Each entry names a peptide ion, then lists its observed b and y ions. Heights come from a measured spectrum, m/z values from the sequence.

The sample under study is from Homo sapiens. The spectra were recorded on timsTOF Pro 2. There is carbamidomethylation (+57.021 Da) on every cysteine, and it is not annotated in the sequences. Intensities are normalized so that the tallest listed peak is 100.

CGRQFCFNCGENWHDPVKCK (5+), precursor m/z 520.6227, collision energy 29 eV
[
(307.143, 53) (y_2)
(325.147, 100) (b_5^2)
(405.163, 94) (b_6^2)
(435.238, 56) (y_3)
(442.226, 74) (y_7^2)
(502.219, 49) (b_4)
(534.307, 51) (y_4)
(535.718, 49) (b_8^2)
(592.287, 55) (y_9^2)
(631.360, 48) (y_5)
(649.287, 63) (b_5)
(656.809, 80) (y_10^2)
(685.320, 62) (y_11^2)
(746.387, 58) (y_6)
(809.318, 36) (b_6)
(956.387, 28) (b_7)
]

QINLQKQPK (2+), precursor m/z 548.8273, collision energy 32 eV
[
(244.166, 9) (y_2)
(356.193, 65) (b_3)
(372.224, 32) (y_3)
(500.319, 51) (y_4)
(597.336, 45) (b_5)
(628.378, 40) (y_5)
(725.430, 44) (b_6)
(741.462, 82) (y_6)
(853.489, 18) (b_7)
(855.505, 100) (y_7)
(968.589, 29) (y_8)
]

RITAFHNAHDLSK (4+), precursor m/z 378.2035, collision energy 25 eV
[
(270.192, 92) (b_2)
(363.706, 100) (b_6^2)
(371.240, 34) (b_3)
(420.727, 83) (b_7^2)
(442.277, 71) (b_4)
(456.246, 55) (b_8^2)
(461.230, 96) (y_8^2)
(462.256, 58) (y_4)
(582.289, 84) (b_10^2)
(589.346, 64) (b_5)
(599.315, 47) (y_5)
(670.352, 40) (y_6)
(726.405, 47) (b_6)
(784.395, 28) (y_7)
(840.448, 23) (b_7)
(911.485, 21) (b_8)
]

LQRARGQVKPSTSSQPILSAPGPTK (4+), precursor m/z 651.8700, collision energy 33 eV
[
(345.213, 34) (y_3)
(402.235, 40) (y_4)
(455.272, 49) (b_8^2)
(490.792, 53) (y_10^2)
(499.287, 100) (y_5)
(519.320, 37) (b_9^2)
(567.846, 52) (b_10^2)
(570.325, 18) (y_6)
(657.357, 49) (y_7)
(661.886, 26) (b_12^2)
(692.378, 52) (y_14^2)
(748.918, 46) (b_14^2)
(770.441, 36) (y_8)
(812.948, 43) (b_15^2)
(848.467, 50) (y_17^2)
(861.474, 22) (b_16^2)
(883.525, 42) (y_9)
(980.578, 19) (y_10)
(990.542, 16) (y_20^2)
(1108.636, 8) (y_11)
]

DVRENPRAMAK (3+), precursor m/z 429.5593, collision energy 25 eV
[
(371.204, 48) (b_3)
(434.225, 85) (b_7^2)
(469.744, 66) (b_8^2)
(500.246, 46) (b_4)
(535.264, 79) (b_9^2)
(570.783, 100) (b_10^2)
(614.289, 64) (b_5)
(673.381, 66) (y_6)
(787.424, 83) (y_7)
]

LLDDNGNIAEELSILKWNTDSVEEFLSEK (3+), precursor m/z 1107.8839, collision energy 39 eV
[
(457.229, 57) (b_4)
(476.271, 79) (y_4)
(623.340, 30) (y_5)
(742.337, 17) (b_7)
(855.421, 7) (b_8)
(856.412, 58) (y_14^2)
(869.965, 71) (b_16^2)
(912.954, 80) (y_15^2)
(963.004, 48) (b_17^2)
(1013.012, 91) (y_17^2)
(1020.026, 69) (b_18^2)
(1067.526, 20) (y_9)
(1070.550, 80) (b_19^2)
(1128.063, 66) (b_20^2)
(1234.116, 80) (y_21^2)
(1297.627, 46) (b_12)
(1433.211, 75) (y_25^2)
(1480.232, 100) (b_26^2)
(1548.238, 62) (y_27^2)
]

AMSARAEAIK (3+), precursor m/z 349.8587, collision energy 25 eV
[
(260.197, 79) (y_2)
(331.234, 82) (y_3)
(379.730, 49) (y_7^2)
(423.246, 100) (y_8^2)
(488.766, 75) (y_9^2)
(588.292, 45) (b_6)
(717.335, 34) (b_7)
(758.452, 38) (y_7)
(845.484, 13) (y_8)
]

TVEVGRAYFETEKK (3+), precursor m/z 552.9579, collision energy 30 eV
[
(201.123, 5) (b_2)
(275.208, 4) (y_2)
(330.166, 5) (b_3)
(391.208, 6) (y_6^2)
(404.250, 2) (y_3)
(472.740, 3) (y_7^2)
(486.256, 6) (b_5)
(505.298, 7) (y_4)
(508.258, 7) (y_8^2)
(576.788, 3) (b_10^2)
(586.309, 5) (y_9^2)
(614.820, 18) (y_10^2)
(634.341, 2) (y_5)
(642.357, 6) (b_6)
(664.354, 20) (y_11^2)
(713.394, 5) (b_7)
(728.875, 100) (y_12^2)
(778.409, 20) (y_13^2)
(781.409, 4) (y_6)
(876.457, 5) (b_8)
(944.472, 2) (y_7)
(1015.509, 4) (y_8)
(1023.526, 3) (b_9)
(1152.568, 3) (b_10)
(1228.632, 4) (y_10)
(1253.616, 4) (b_11)
(1382.659, 4) (b_12)
]

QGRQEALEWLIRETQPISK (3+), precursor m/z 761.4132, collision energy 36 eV
[
(234.145, 31) (y_2)
(342.188, 50) (b_3)
(444.282, 42) (y_4)
(456.730, 56) (b_8^2)
(592.854, 60) (y_10^2)
(599.290, 57) (b_5)
(606.312, 45) (b_10^2)
(670.327, 39) (b_6)
(673.388, 36) (y_6)
(685.893, 53) (y_11^2)
(783.411, 29) (b_7)
(802.430, 60) (y_7)
(855.950, 32) (b_14^2)
(906.996, 36) (y_15^2)
(912.453, 27) (b_8)
(919.979, 72) (b_15^2)
(958.532, 32) (y_8)
(968.505, 40) (b_16^2)
(1025.047, 100) (b_17^2)
(1068.563, 76) (b_18^2)
(1071.616, 21) (y_9)
(1098.533, 25) (b_9)
(1184.700, 29) (y_10)
(1211.617, 38) (b_10)
]

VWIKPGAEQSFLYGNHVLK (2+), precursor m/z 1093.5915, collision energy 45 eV
[
(286.155, 100) (b_2)
(399.239, 94) (b_3)
(624.387, 74) (b_5)
(667.389, 97) (y_6)
(681.408, 75) (b_6)
(1356.731, 10) (b_12)
(1659.849, 29) (y_15)
]

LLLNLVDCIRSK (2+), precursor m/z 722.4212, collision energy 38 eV
[
(340.259, 83) (b_3)
(390.246, 100) (y_3)
(454.302, 88) (b_4)
(503.330, 69) (y_4)
(567.386, 64) (b_5)
(663.361, 66) (y_5)
(666.455, 56) (b_6)
(778.388, 64) (y_6)
(781.482, 57) (b_7)
(877.456, 49) (y_7)
(990.540, 53) (y_8)
(1054.597, 32) (b_9)
(1104.583, 60) (y_9)
(1210.698, 34) (b_10)
(1217.667, 37) (y_10)
]